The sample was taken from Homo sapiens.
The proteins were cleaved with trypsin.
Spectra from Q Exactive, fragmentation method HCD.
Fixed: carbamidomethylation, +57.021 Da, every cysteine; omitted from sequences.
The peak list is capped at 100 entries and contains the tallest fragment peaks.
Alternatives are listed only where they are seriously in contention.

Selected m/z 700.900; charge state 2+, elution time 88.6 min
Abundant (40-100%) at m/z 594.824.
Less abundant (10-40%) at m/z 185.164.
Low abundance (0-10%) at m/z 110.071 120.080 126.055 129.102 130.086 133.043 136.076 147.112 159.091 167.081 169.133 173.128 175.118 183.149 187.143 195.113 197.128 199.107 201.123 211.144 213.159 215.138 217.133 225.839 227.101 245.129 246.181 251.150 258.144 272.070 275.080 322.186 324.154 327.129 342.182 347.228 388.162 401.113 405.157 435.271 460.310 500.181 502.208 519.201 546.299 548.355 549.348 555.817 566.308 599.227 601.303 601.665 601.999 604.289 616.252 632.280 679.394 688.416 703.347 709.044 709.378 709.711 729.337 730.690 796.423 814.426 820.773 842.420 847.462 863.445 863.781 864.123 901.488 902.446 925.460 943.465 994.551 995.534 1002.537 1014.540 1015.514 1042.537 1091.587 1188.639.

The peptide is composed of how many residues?
It contains 12 residues.

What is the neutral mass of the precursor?
It comes to 1399.785 Da, via (m/z − 1.00728) × 2.

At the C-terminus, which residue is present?
Residue: lysine (K).

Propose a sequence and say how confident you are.
VIPPFCNLLTVK
Confidence: 0.99

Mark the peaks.
120.080 F immonium
129.102 y(1)-18
130.086 y(1)-17
133.043 C(cam) immonium
147.112 y(1)
173.128 int(TV-28)
183.149 int(IP-28)
185.164 a(2)
187.143 int(LT-28)
195.113 int(PP)
197.128 int(LT-18)
201.123 int(TV)
211.144 int(IP)
213.159 b(2)
215.138 int(LT)
217.133 int(PF-28)
245.129 int(PF)
246.181 y(2)
275.080 int(CN)
342.182 int(PPF)
347.228 y(3)
388.162 int(CNL)
405.157 int(PFC)
460.310 y(4)
502.208 int(PPFC)
519.201 int(PFCN)
546.299 y(9)(2+)
594.824 y(10)(2+)
616.252 int(PPFCN)
632.280 int(PFCNL)
729.337 int(PPFCNL)
847.462 y(7)
1091.587 y(9)
1188.639 y(10)

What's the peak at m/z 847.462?
That peak, m/z 847.462, is y(7): the last 7 residues (CNLLTVK), charge 1+.

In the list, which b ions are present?
b2.

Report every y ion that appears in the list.
y1, y2, y3, y4, y7, y9 and y10.

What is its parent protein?
Importin subunit alpha-3 (KPNA4, O00629), residues 412 to 423.